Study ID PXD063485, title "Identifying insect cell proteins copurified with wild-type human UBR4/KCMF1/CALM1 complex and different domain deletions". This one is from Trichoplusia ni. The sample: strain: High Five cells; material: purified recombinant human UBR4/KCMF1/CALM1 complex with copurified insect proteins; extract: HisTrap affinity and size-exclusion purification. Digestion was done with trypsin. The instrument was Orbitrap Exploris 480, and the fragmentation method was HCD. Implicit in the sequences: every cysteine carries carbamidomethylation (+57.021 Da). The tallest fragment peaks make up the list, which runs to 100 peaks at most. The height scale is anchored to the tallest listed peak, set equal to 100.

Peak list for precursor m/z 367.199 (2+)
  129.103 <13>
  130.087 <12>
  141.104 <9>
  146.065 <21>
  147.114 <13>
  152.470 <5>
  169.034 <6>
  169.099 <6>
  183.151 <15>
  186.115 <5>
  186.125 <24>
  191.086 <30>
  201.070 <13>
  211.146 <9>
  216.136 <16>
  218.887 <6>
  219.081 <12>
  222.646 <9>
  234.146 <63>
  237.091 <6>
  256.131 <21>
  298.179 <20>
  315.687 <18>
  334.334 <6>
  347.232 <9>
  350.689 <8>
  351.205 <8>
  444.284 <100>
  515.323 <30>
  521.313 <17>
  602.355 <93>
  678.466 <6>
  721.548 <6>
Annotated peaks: {"147.114": "y1+ +K", "234.146": "y2+ +S", "347.232": "y3+ +L", "444.284": "y4+ +P", "222.646": "y4++", "515.323": "y5+ +A", "602.355": "y6+ +S", "219.081": "b2+ +MS", "129.103": "y1-H2O+", "130.087": "y1-NH3+", "216.136": "y2-H2O+", "201.070": "b2-H2O+", "191.086": "a2+", "141.104": "internal AP-CO", "169.099": "internal AP", "183.151": "internal PL-CO", "211.146": "internal PL", "256.131": "internal SAP", "298.179": "internal PLS"}
Candidates: {"MSAPLSK": "99%"}
Formula: C31H56N8O10S; Monoisotopic mass: 732.3840 Da; Backbone bonds with an ion: 6 of 6; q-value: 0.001; Species: Trichoplusia ni; Neutral mass: 732.383 Da